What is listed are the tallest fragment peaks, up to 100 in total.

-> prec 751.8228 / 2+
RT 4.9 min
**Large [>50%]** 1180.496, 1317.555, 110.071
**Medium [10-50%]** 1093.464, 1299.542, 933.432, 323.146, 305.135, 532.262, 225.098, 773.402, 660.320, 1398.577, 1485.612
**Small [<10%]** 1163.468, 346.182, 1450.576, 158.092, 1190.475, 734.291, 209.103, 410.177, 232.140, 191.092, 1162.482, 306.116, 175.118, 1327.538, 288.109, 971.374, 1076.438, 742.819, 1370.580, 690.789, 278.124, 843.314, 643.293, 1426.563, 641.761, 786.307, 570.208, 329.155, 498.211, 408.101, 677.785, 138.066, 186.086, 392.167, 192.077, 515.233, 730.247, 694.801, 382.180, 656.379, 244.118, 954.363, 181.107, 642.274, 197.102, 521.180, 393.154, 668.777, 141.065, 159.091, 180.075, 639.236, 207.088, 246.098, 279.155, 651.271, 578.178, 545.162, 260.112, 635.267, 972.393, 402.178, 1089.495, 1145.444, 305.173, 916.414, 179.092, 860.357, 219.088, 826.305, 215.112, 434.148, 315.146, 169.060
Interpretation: NAHSC(+57.02)C(+57.02)LQWNGR
Probability: 99%
Runners-up: none found
Molecular formula: C60H91N23O19S2
Error: +0.5 ppm
Intensity explained: 82%
Bond coverage: 11 of 11
Interpreted peaks:
175.118 y1
232.140 y2
346.182 y3
532.262 y4
660.320 y5
773.402 y6
933.432 y7
1093.464 y8
1180.496 y9
1317.555 y10
694.801 y11++
186.086 b2
323.146 b3
410.177 b4
570.208 b5
843.314 b7
971.374 b8
215.112 y2-NH3
329.155 y3-NH3
515.233 y4-NH3
643.293 y5-NH3
916.414 y7-NH3
1076.438 y8-NH3
1162.482 y9-H2O
1163.468 y9-NH3
1299.542 y10-H2O
1370.580 y11-H2O
169.060 b2-NH3
305.135 b3-H2O
306.116 b3-NH3
392.167 b4-H2O
393.154 b4-NH3
158.092 a2
382.180 a4
742.819 parent-H2O++
181.107 internal-AH-CO
197.102 internal-HS-CO
207.088 internal-HS-H2O
209.103 internal-AH
225.098 internal-HS
315.146 internal-QW
402.178 internal-C(+57.02)LQ
408.101 internal-SC(+57.02)C(+57.02)
434.148 internal-C(+57.02)C(+57.02)L
521.180 internal-SC(+57.02)C(+57.02)L
545.162 internal-HSC(+57.02)C(+57.02)
110.071 immonium H
159.091 immonium W

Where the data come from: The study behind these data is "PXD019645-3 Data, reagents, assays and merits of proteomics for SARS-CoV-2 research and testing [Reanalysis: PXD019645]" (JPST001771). The sample: material: cells. Digestion was done with trypsin. Acquired on Orbitrap Fusion Lumos.